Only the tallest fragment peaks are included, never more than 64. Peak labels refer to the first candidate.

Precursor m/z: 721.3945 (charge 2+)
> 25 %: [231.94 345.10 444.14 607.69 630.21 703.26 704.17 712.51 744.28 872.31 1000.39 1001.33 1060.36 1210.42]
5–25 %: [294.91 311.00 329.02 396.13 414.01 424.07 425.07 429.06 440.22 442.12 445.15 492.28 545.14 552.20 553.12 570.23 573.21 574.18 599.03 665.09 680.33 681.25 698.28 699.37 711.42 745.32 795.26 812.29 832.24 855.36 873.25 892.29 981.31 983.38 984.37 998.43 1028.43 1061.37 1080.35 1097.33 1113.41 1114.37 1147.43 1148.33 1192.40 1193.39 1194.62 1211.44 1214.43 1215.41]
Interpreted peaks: 231.94 [y2 +GR] | 345.10 [y3 +I] | 444.14 [y4 +V] | 573.21 [y5 +E] | 630.21 [y6 +G] | 744.28 [y7 +N] | 872.31 [y8 +Q] | 1000.39 [y9 +Q] | 1113.41 [y10 +L] | 1214.43 [y11 +T] | 607.69 [y11^2] | 329.02 [b3 +LNT] | 442.12 [b4 +L] | 570.23 [b5 +Q] | 698.28 [b6 +Q] | 812.29 [b7 +N] | 998.43 [b9 +GE] | 1097.33 [b10 +V] | 1210.42 [b11 +I] | 983.38 [y9-NH3] | 311.00 [b3-H2O] | 424.07 [b4-H2O] | 552.20 [b5-H2O] | 680.33 [b6-H2O] | 795.26 [b7-NH3] | 981.31 [b9-NH3] | 1080.35 [b10-NH3] | 1192.40 [b11-H2O] | 1193.39 [b11-NH3] | 712.51 [prec-H2O^2] | 445.15 [y4+i] | 699.37 [b6+i] | 745.32 [y7+i] | 873.25 [y8+i] | 984.37 [y9-NH3+i] | 1001.33 [y9+i] | 1114.37 [y10+i] | 1211.44 [b11+i] | 1215.41 [y11+i]
Proposed peptides:
- LNTLQQNGEVIGR	very strong, 99%
Mass error: +4.1 ppm
Matched intensity: 76%
Bond coverage: 10 of 12
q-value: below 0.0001
Neutral mass: 1440.774 Da
Stretches of unproven order: L1-N2, G12-R13

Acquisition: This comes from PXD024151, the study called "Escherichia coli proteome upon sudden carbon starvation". The sample is from Escherichia coli. Sample conditions: material: cells. Protease: trypsin. Instrument: LTQ Orbitrap Elite (fragmentation by CID). Fragment tolerance: 0.5 m/z.